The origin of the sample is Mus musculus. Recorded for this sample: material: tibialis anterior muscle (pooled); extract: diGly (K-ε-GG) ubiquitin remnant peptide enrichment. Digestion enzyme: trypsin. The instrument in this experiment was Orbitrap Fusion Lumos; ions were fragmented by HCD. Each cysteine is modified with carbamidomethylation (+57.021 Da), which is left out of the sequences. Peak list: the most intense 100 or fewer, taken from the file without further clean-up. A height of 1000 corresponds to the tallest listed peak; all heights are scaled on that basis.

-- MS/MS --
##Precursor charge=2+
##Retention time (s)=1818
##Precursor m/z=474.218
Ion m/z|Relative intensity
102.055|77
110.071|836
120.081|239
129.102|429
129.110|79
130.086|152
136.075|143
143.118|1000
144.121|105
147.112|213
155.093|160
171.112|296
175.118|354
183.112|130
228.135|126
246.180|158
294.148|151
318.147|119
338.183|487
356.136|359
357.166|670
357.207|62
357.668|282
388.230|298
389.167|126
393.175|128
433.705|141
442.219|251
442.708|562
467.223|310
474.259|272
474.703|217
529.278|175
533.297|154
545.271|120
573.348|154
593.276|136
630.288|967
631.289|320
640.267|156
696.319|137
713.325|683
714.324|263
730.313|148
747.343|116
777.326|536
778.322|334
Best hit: GLM(+15.99)YEYR
Assignment confidence: high, 99%
Formula: C42H62N10O13S | Monoisotopic mass: 946.4219 Da | Matched intensity: 55% | Bond coverage: 5 of 6 | Organism: Mus musculus | Observed mass: 946.421 Da | Cleavage: one end was not made by the enzyme | Order not fixed by the main ion series: G1-L2
Marked peaks: y1 175.12; y2 338.18; y3 467.22; y4 630.29; y5 777.33; y5^2 389.17; b2 171.11; b3 318.15; y5-CH4SO 713.33; y5-CH4SO^2 357.17; a2 143.12; precursor-CH4SO^2 442.22; E immonium 102.06; Y immonium 136.08; a2 M+1 144.12; y5-CH4SO^2 M+1 357.67; y4 M+1 631.29; y5-CH4SO M+1 714.32; y5 M+1 778.32